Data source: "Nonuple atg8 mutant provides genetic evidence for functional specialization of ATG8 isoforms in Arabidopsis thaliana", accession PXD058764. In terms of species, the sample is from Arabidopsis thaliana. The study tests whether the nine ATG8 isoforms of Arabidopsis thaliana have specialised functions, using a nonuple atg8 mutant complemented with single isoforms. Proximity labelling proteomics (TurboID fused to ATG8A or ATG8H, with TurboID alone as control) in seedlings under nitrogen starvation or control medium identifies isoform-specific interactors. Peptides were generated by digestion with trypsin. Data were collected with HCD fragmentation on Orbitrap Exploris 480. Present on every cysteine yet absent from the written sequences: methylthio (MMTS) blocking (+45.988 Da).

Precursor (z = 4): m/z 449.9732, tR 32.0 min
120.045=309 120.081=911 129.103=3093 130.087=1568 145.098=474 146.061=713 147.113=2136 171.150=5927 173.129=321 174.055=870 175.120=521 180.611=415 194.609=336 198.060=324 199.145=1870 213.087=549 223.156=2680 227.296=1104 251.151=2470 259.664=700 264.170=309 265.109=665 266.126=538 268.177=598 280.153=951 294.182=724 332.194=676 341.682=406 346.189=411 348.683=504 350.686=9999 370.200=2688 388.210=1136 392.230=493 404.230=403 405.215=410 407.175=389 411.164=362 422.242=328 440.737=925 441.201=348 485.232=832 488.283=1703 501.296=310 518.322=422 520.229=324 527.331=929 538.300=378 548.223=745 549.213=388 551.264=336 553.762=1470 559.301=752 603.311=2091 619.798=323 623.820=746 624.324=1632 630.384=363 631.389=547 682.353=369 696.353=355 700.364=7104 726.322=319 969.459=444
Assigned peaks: 147.11 y1 | 294.18 y2 | 422.24 y3 | 559.30 y4 | 280.15 y4²⁺ | 348.68 y5²⁺ | 969.46 y8 | 485.23 y8²⁺ | 553.76 y9²⁺ | 251.15 b2 | 388.21 b3 | 194.61 b3²⁺ | 501.30 b4 | 346.19 b5²⁺ | 551.26 b9²⁺ | 619.80 b10²⁺ | 129.10 y1-H2O | 130.09 y1-NH3 | 404.23 y3-H2O | 405.22 y3-NH3 | 370.20 b3-H2O | 223.16 a2 | 411.16 internal HGSE | 120.08 imm F
Match: HIHIW[Trp->Kynurenin]HGSEHHQFK, 90%
PTMs: oxidation to kynurenine on W5
Formula: C82H113N27O20
Calculated mass: 1795.8655 Da
Intensity explained: 35%
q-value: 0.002